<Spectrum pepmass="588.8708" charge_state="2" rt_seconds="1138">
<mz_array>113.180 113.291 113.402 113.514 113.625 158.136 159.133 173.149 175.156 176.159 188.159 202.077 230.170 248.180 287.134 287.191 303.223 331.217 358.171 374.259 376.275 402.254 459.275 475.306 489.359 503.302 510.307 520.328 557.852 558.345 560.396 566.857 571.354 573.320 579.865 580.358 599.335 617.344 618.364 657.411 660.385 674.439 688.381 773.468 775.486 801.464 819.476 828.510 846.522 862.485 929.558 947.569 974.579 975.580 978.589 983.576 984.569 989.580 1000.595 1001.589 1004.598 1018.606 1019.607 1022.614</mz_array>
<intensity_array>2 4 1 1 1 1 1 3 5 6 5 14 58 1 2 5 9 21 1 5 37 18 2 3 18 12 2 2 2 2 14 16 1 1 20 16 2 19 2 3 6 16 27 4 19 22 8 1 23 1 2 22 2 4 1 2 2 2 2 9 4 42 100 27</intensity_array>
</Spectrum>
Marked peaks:
y1 +K(+229.16)	376.275
y2 +L	489.359
y3 +A	560.396
y4 +N	674.439
y5 +T	775.486
y6 +A	846.522
b1 +(+229.16)-T	331.217
b2 +A	402.254
b3 +T	503.302
b4 +N	617.344
b5 +A	688.381
b6 +L	801.464
y4-NH3	657.411
y6-H2O	828.510
b4-H2O	599.335
a1	303.223
a2	374.259
a3	475.306
a5	660.385
a6	773.468
precursor-H2O 2+	579.865
precursor-NH3 2+	580.358
internal ATN	287.134
internal ATNA	358.171
whole tag	230.170
Likeliest peptide: (+229.16)-TATNALK(+229.16)
Confidence: 0.99
Bond coverage: 6 of 6
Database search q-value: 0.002

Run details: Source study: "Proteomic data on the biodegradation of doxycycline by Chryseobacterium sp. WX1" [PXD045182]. Sample species: Chryseobacterium sp. P567. The sample: strain: WX1; material: cells; time: 24 h; medium: doxycycline degradation medium. The proteins had been digested by trypsin. Tandem mass spectra were obtained on Orbitrap Exploris 480 by means of HCD fragmentation.